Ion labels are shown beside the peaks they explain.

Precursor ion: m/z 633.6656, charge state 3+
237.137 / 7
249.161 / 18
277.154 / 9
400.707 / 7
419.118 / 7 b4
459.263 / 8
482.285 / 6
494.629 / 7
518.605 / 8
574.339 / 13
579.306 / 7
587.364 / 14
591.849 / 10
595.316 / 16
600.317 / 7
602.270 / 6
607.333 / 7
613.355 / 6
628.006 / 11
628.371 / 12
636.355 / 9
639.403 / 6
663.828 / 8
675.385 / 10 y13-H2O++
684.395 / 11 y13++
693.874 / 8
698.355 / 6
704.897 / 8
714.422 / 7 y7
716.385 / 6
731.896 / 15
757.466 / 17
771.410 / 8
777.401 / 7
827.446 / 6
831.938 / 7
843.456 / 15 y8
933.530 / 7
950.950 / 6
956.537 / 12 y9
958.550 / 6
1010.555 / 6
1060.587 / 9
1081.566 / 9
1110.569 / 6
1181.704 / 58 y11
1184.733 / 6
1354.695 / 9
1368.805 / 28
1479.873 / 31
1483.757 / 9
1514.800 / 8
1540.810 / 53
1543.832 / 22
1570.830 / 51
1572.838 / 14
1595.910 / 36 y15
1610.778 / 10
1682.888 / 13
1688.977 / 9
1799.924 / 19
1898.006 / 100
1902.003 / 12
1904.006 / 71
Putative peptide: GDMDISVPKLEGDLKGPK
Confidence in the match: 0.90
Precursor error: -3.7 ppm; Matched intensity: 16%; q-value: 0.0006; Protein: Neuroblast differentiation-associated protein AHNAK (AHNAK, Q09666); Protein positions: 4535-4552; Taxon: Homo sapiens

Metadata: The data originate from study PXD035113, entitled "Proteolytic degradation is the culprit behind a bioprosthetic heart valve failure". Species: Homo sapiens. The protease here was trypsin. Which instrument? maXis.